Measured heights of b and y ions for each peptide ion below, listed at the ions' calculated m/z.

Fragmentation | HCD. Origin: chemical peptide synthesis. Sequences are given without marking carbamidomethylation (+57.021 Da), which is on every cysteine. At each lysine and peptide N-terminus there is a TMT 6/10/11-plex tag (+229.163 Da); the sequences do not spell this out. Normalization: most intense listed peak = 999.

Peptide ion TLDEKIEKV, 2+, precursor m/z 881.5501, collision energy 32
331.218 [200] b_1 / 444.302 [160] b_2 / 475.344 [370] y_2 / 537.868 [250] y_5 2+ / 559.329 [669] b_3 / 602.389 [999] y_6 2+ / 604.387 [270] y_3 / 644.382 [140] b_7 2+ / 659.903 [150] y_7 2+ / 688.371 [130] b_4
716.445 [150] y_8 2+ / 717.471 [120] y_4 / 823.011 [779] b_8 2+ / 1203.771 [400] y_6 / 1287.756 [180] b_7

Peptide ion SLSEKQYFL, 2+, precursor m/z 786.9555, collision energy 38
279.170 [70] y_2 / 317.202 [460] b_1 / 430.286 [300] b_2 / 502.313 [330] b_5 2+ / 517.318 [190] b_3 / 566.342 [999] b_6 2+ / 646.361 [280] b_4 / 647.874 [919] b_7 2+ / 721.408 [539] b_8 2+ / 927.550 [190] y_5
1056.593 [80] y_6 / 1131.677 [40] b_6 / 1143.625 [200] y_7 / 1256.709 [160] y_8

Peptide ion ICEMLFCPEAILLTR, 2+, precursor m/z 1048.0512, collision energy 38
175.119 [819] y_1 / 276.167 [210] y_2 / 343.254 [999] b_1 / 389.251 [200] y_3 / 502.335 [220] y_4 / 503.285 [370] b_2 / 632.328 [829] b_3 / 686.456 [509] y_6 / 763.368 [789] b_4 / 815.499 [30] y_7
876.452 [789] b_5 / 912.551 [529] y_8 / 1023.520 [519] b_6 / 1072.582 [200] y_9 / 1183.551 [450] b_7 / 1219.650 [270] y_10 / 1332.734 [180] y_11 / 1409.646 [60] b_9 / 1463.775 [160] y_12 / 1480.684 [50] b_10
1592.818 [60] y_13 / 1752.848 [90] y_14

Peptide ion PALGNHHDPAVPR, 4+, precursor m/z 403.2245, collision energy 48
136.589 [30] y_2 2+ / 175.119 [979] y_1 / 270.169 [20] y_5 2+ / 272.172 [859] y_2 / 310.163 [10] y_8 3+ / 327.223 [80] b_1 / 371.240 [120] y_3 / 398.260 [999] b_2 / 410.237 [20] b_6 2+ / 442.277 [180] y_4
478.767 [10] b_7 2+ / 511.344 [130] b_3 / 536.280 [50] b_8 2+ / 539.330 [440] y_5 / 568.366 [120] b_4 / 682.409 [220] b_5 / 819.467 [60] b_6

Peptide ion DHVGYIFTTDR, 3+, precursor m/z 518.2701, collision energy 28
175.119 [120] y_1 / 241.632 [130] b_2 2+ / 290.146 [10] y_2 / 291.166 [130] b_3 2+ / 319.677 [529] b_4 2+ / 345.197 [50] b_1 / 376.701 [20] y_6 2+ / 391.194 [110] y_3 / 401.208 [759] b_5 2+ / 457.750 [270] b_6 2+
482.256 [669] b_2 / 492.241 [430] y_4 / 531.284 [70] b_7 2+ / 581.324 [90] b_3 / 581.808 [10] b_8 2+ / 638.346 [230] b_4 / 639.310 [999] y_5 / 689.846 [10] b_10 2+ / 752.394 [310] y_6 / 801.409 [230] b_5
914.493 [50] b_6 / 915.457 [130] y_7 / 972.479 [300] y_8

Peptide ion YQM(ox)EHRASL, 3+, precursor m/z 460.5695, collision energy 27
110.071 [122] imm. H / 132.102 [255] y_1 / 219.134 [214] y_2 / 292.169 [612] y_5 2+ / 393.234 [133] b_1 / 430.208 [153] y_7 2+ / 446.272 [530] y_4 / 467.718 [143] b_5 2+ / 521.292 [856] b_2 / 545.769 [153] b_6 2+
581.287 [153] b_7 2+ / 583.331 [999] y_5 / 624.803 [540] b_8 2+ / 668.328 [214] b_3 / 712.374 [438] y_6 / 797.370 [173] b_4

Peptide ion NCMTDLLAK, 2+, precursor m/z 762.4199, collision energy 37
344.213 [270] b_1 / 376.276 [440] y_1 / 447.313 [420] y_2 / 504.244 [270] b_2 / 560.397 [250] y_3 / 635.284 [160] b_3 / 673.481 [400] y_4 / 736.332 [110] b_4 / 788.508 [120] y_5 / 851.359 [999] b_5
889.556 [150] y_6 / 964.443 [400] b_6 / 1020.596 [100] y_7 / 1077.527 [290] b_7 / 1148.564 [150] b_8 / 1180.627 [80] y_8

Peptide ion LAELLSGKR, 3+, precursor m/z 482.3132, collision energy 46
175.119 [310] y_1 / 295.203 [20] y_3 2+ / 338.719 [30] y_4 2+ / 343.254 [300] b_1 / 395.261 [20] y_5 2+ / 414.291 [420] b_2 / 451.803 [80] y_6 2+ / 543.334 [999] b_3 / 551.843 [60] y_8 2+ / 589.398 [30] y_3
656.418 [260] b_4 / 676.430 [80] y_4 / 769.502 [50] b_5 / 789.514 [60] y_5 / 856.534 [30] b_6 / 902.598 [50] y_6 / 913.556 [10] b_7 / 1031.641 [30] y_7 / 1102.678 [50] y_8

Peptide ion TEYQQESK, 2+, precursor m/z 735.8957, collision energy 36
331.218 [440] b_1 / 460.260 [999] b_2 / 463.308 [909] y_2 / 592.350 [280] y_3 / 623.324 [909] b_3 / 720.409 [260] y_4 / 751.382 [450] b_4 / 848.468 [360] y_5 / 879.441 [669] b_5 / 1008.484 [759] b_6
1011.531 [330] y_6 / 1140.573 [310] y_7

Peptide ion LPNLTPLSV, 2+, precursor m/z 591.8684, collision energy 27
118.086 [20] y_1 / 205.118 [200] y_2 / 318.202 [20] y_3 / 343.254 [70] b_1 / 415.255 [569] y_4 / 516.303 [30] y_5 / 554.350 [50] b_3 / 667.434 [130] b_4 / 768.482 [999] b_5 / 978.619 [120] b_7